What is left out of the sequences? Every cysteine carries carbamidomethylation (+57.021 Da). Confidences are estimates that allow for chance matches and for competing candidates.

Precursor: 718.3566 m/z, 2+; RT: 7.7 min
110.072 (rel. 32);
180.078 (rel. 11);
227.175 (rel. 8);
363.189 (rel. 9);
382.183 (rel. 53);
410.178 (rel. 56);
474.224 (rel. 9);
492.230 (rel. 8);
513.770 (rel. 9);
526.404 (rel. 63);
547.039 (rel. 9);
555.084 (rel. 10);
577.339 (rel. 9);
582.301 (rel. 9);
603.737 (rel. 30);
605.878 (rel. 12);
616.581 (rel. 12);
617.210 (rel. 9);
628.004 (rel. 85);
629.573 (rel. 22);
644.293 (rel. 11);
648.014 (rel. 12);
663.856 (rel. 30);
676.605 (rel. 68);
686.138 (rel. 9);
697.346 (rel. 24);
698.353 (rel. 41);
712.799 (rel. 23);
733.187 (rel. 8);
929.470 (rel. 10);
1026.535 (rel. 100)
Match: SAGGHPGSGPQLGTGR
Assignment confidence: 0.60
Alternative assignments: none found
Interpreted peaks: 110.072: H immonium; 382.183: a5; 410.178: b5; 513.770: y11^2; 582.301: y12^2; 929.470: y10; 1026.535: y11

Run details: Sample from Mus musculus. Sample conditions: strain: GAN-KP gastric cancer cells; material: extracellular vesicles from conditioned medium. Protein digestion was performed with trypsin. The mass spectrometer used for acquisition was Q Exactive.